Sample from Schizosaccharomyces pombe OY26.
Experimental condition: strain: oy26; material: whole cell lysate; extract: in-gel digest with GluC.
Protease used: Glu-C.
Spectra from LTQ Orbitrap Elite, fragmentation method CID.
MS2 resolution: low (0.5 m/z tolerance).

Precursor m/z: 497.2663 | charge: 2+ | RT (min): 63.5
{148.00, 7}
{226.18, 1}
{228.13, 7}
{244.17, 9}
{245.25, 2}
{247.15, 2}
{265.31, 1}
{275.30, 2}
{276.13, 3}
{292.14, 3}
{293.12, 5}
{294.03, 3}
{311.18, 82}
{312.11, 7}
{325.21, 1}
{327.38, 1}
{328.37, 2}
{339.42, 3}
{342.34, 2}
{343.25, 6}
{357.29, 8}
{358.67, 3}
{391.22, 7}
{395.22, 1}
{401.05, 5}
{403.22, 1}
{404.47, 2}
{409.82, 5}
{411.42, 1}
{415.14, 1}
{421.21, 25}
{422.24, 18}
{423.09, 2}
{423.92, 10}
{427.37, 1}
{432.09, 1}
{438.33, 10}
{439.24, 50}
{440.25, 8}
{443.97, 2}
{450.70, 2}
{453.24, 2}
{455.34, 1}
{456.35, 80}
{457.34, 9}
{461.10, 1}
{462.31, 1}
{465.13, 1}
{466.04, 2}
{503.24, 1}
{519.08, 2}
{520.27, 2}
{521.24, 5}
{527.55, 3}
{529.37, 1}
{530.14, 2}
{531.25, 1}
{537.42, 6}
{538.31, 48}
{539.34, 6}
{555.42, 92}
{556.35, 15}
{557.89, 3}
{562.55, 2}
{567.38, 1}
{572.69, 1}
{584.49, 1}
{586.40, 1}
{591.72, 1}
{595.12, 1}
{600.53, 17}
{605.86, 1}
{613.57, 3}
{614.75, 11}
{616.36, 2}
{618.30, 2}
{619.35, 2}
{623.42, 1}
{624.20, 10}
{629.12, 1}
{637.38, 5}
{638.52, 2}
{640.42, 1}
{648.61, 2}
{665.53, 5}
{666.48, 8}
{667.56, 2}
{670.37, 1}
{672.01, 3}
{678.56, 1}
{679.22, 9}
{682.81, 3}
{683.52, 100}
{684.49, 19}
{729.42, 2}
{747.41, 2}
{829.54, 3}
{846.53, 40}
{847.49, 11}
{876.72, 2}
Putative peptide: KDLVVQYE
ID confidence: almost certain, 99%
Modifications: none; Calculated mass: 992.5179 Da; Precursor error: +0.2 ppm; Share of listed intensity explained: 75%; Backbone bonds with an ion: 6 of 7; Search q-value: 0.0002; Taxon: Schizosaccharomyces pombe
Annotation:
148.00,y1+
244.17,b2+
293.12,y2-H2O+
311.18,y2+
357.29,b3+
421.21,y3-H2O+
423.92,b7++
438.33,b4-H2O+
439.24,y3+
440.25,y3+ M+1
456.35,b4+
457.34,b4+ M+1
520.27,y4-H2O+
521.24,y4-NH3+
537.42,b5-H2O+
538.31,y4+
539.34,y4+ M+1
555.42,b5+
556.35,b5+ M+1
637.38,y5+
638.52,y5+ M+1
665.53,b6-H2O+
666.48,b6-NH3+
667.56,b6-NH3+ M+1
683.52,b6+
684.49,b6+ M+1
829.54,b7-NH3+
846.53,b7+